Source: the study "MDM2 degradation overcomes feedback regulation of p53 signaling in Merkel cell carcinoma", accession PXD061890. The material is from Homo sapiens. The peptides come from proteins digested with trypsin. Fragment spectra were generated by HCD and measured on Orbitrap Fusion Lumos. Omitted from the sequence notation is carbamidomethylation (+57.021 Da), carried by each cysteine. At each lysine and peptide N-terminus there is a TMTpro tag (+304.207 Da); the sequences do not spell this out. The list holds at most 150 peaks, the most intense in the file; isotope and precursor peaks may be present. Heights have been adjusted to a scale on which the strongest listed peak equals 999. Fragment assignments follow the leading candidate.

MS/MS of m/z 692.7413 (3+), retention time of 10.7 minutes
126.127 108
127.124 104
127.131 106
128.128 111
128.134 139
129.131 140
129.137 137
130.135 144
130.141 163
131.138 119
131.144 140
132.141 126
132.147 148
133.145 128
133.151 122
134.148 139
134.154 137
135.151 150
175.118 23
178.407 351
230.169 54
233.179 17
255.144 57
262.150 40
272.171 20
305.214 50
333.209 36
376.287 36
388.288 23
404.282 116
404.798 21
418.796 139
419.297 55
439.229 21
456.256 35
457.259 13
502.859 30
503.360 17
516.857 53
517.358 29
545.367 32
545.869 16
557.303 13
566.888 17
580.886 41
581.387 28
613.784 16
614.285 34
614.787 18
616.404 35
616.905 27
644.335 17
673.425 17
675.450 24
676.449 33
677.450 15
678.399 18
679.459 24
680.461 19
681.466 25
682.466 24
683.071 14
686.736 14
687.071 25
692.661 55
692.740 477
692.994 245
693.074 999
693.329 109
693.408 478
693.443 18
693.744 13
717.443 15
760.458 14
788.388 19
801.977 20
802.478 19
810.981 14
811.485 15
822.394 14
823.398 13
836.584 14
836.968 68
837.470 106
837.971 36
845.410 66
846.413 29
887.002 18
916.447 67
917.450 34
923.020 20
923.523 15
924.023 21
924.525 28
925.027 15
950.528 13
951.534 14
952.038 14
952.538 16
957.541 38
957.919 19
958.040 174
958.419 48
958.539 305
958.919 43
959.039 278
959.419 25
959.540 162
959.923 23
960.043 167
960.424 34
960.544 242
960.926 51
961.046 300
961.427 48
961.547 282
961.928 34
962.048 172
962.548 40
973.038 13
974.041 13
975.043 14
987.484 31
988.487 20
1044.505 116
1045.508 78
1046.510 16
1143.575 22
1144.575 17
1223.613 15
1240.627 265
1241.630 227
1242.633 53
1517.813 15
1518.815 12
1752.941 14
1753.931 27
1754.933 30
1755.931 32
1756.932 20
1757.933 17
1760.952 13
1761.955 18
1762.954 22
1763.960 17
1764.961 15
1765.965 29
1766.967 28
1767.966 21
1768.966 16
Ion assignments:
mz,ion
175.118,y1
272.171,y2
456.256,y4
557.303,y5
644.335,y6
788.388,y8
845.410,y9
916.447,y10
987.484,y11
1044.505,y12
1143.575,y13
1240.627,y14
836.968,y15²⁺
404.282,b1
836.584,b2
418.796,b2²⁺
516.857,b4²⁺
545.367,b5²⁺
580.886,b6²⁺
616.404,b7²⁺
673.425,b9²⁺
760.458,b11²⁺
810.981,b12²⁺
255.144,y2-NH3
439.229,y4-NH3
801.977,b12-H2O²⁺
376.287,a1
686.736,precursor-H2O³⁺
692.740,precursor³⁺
305.214,intact tag
126.127,reporter
127.124,reporter
127.131,reporter
128.128,reporter
128.134,reporter
129.131,reporter
129.137,reporter
130.135,reporter
130.141,reporter
131.138,reporter
131.144,reporter
132.141,reporter
132.147,reporter
133.145,reporter
133.151,reporter
134.148,reporter
134.154,reporter
135.151,reporter
419.297,b2²⁺ iso1
457.259,y4 iso1
517.358,b4²⁺ iso1
545.869,b5²⁺ iso1
581.387,b6²⁺ iso1
616.905,b7²⁺ iso1
687.071,precursor-H2O³⁺ iso1
693.074,precursor³⁺ iso1
693.408,precursor³⁺ iso2
693.744,precursor³⁺ iso3
802.478,b12-H2O²⁺ iso1
811.485,b12²⁺ iso1
837.470,y15²⁺ iso1
837.971,y15²⁺ iso2
846.413,y9 iso1
917.450,y10 iso1
988.487,y11 iso1
1045.508,y12 iso1
1046.510,y12 iso2
1144.575,y13 iso1
1241.630,y14 iso1
1242.633,y14 iso2
Proposed peptide: VKPVGAAGGSSTPSPR (confidence 99%)
Mods: only the fixed ones
Calculated monoisotopic mass: 2075.1984 Da
Precursor error: +1.8 ppm
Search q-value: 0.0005
Protein match: Killer cell lectin-like receptor subfamily G member 2 (KLRG2, A4D1S0)
Observed mass: 2075.202 Da